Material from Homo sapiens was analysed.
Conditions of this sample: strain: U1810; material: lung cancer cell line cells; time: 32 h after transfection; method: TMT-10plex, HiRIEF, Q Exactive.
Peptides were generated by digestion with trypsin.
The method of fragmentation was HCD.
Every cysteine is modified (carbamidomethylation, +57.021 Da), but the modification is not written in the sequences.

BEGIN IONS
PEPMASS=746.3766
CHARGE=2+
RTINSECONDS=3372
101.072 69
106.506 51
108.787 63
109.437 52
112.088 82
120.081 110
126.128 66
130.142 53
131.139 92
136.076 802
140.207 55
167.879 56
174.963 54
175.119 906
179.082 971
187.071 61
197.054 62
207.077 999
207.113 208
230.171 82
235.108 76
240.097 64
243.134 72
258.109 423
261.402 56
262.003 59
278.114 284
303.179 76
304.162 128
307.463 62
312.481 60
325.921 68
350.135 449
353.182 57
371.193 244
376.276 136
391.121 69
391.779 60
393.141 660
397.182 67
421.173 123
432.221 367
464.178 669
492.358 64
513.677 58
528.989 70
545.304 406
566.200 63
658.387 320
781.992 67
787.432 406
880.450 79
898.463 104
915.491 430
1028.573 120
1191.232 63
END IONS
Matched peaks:
175.12 y1
304.16 y2
432.22 y3
545.30 y4
658.39 y5
787.43 y6
915.49 y7
1028.57 y8
207.08 b1
278.11 b2
393.14 b3
464.18 b4
898.46 y7-NH3
179.08 a1
187.07 int AD
240.10 int QE-H2O
243.13 int EI
258.11 int QE
353.18 int LQE-H2O
371.19 int LQE
101.07 imm. Q
112.09 imm. R-NH3
136.08 imm. Y
Top candidate: [+43.0058]-YADALQEIIQER
ID confidence: 99%
Mods: carbamylation on the N-terminus; Matched intensity: 75%; Protein: Sulfide:quinone oxidoreductase, mitochondrial (SQOR, Q9Y6N5); Taxon: Homo sapiens; Measured neutral mass: 1490.739 Da